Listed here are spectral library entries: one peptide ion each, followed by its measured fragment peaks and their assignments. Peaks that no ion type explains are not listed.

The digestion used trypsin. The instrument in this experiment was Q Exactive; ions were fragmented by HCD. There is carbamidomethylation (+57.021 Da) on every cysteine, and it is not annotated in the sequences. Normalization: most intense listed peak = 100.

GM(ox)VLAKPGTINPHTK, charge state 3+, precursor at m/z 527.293
mz=110.072; i=10; id=Imm-H
mz=129.102; i=100; id=y1-H2O
mz=130.086; i=12; id=y1-NH3
mz=141.066; i=19; id=b2-CH4SO
mz=147.113; i=17; id=y1
mz=205.064; i=41; id=b2
mz=240.135; i=2; id=b3-CH4SO
mz=248.160; i=6; id=y2
mz=304.133; i=8; id=b3
mz=385.218; i=2; id=y3
mz=405.730; i=8; id=y7²⁺
mz=464.261; i=4; id=y4-H2O
mz=473.756; i=2; id=y9-H2O²⁺
mz=482.273; i=10; id=y4
mz=482.764; i=5; id=y9²⁺
mz=483.266; i=5; id=y9²⁺ isotope
mz=596.315; i=2; id=y5
mz=810.451; i=2; id=y7
mz=946.510; i=5; id=y9-H2O
mz=947.506; i=5; id=y9-H2O isotope
mz=964.522; i=31; id=y9
Confidence: 0.99

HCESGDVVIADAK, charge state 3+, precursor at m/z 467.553
mz=110.071; i=47; id=Imm-H
mz=129.102; i=100; id=y1-H2O
mz=130.086; i=34; id=y1-NH3
mz=147.112; i=44; id=y1
mz=200.139; i=8; id=y2-H2O
mz=218.149; i=87; id=y2
mz=298.096; i=36; id=b2
mz=300.155; i=9; id=internal IAD
mz=333.176; i=29; id=y3
mz=386.201; i=9; id=y4-H2O
mz=404.214; i=60; id=y4
mz=517.297; i=98; id=y5
mz=616.367; i=40; id=y6
mz=632.293; i=45; id=y12²⁺
mz=686.219; i=100; id=b6
mz=785.283; i=56; id=b7
mz=884.355; i=14; id=b8
Confidence: 0.99

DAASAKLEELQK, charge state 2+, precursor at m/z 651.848
mz=101.071; i=32; id=Imm-Q
mz=129.102; i=100; id=y1-H2O
mz=130.086; i=48; id=y1-NH3
mz=147.113; i=88; id=y1
mz=159.076; i=49; id=a2
mz=187.071; i=60; id=b2
mz=257.160; i=26; id=y2-H2O
mz=258.109; i=34; id=b3
mz=258.143; i=32; id=y2-NH3
mz=327.130; i=11; id=b4-H2O
mz=345.138; i=8; id=b4
mz=517.297; i=8; id=y4
mz=523.297; i=18; id=y9²⁺
mz=558.812; i=30; id=y10²⁺
mz=594.331; i=19; id=y11²⁺
mz=642.835; i=59; id=prec-H2O²⁺
mz=759.425; i=31; id=y6
mz=870.502; i=19; id=y7-NH3
mz=887.516; i=19; id=y7
mz=915.434; i=19; id=b9
mz=958.562; i=9; id=y8
mz=1028.523; i=10; id=b10
mz=1045.580; i=20; id=y9
mz=1116.607; i=9; id=y10
Confidence: 0.99